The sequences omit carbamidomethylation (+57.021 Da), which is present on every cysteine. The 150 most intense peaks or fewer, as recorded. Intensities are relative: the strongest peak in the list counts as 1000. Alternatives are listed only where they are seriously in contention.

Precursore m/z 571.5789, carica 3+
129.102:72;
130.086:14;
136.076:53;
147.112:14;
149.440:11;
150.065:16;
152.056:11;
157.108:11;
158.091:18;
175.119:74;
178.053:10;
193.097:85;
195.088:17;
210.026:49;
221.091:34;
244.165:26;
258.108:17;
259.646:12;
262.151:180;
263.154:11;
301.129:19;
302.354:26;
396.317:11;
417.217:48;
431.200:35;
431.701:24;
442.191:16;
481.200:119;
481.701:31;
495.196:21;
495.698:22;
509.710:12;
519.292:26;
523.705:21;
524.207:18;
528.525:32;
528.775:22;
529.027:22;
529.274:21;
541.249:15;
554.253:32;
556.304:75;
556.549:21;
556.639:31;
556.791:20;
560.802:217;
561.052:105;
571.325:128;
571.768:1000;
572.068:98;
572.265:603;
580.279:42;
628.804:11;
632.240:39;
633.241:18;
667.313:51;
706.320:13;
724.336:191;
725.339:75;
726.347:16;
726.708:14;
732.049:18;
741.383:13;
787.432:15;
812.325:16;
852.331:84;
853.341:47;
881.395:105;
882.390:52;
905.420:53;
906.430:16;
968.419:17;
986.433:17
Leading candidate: GGMDRDYGHGSYGGQR (good)
PTMs: none
Molecular formula: C69H101N25O25S
Precursor mass error: +1.6 ppm
Protein: DBIRD complex subunit ZNF326 (ZNF326, Q5BKZ1)
Organism: Homo sapiens
Precursor neutral mass: 1711.715 Da
Fragment annotation:
136.076	immonium Y
157.108	y1-H2O
158.091	y1-NH3
175.119	y1
417.217	y4
431.200	y8++
431.701	y8++ isotope
495.196	b9++
495.698	b9++ isotope
523.705	b10++
524.207	b10++ isotope
541.249	y10++
580.279	y5
632.240	b6
633.241	b6 isotope
667.313	y6
706.320	y7-H2O
724.336	y7
725.339	y7 isotope
726.347	y7 2nd isotope
852.331	b8
853.341	b8 isotope

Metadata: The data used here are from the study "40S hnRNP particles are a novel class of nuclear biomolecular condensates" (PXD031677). The sample was taken from Homo sapiens. Digest: trypsin.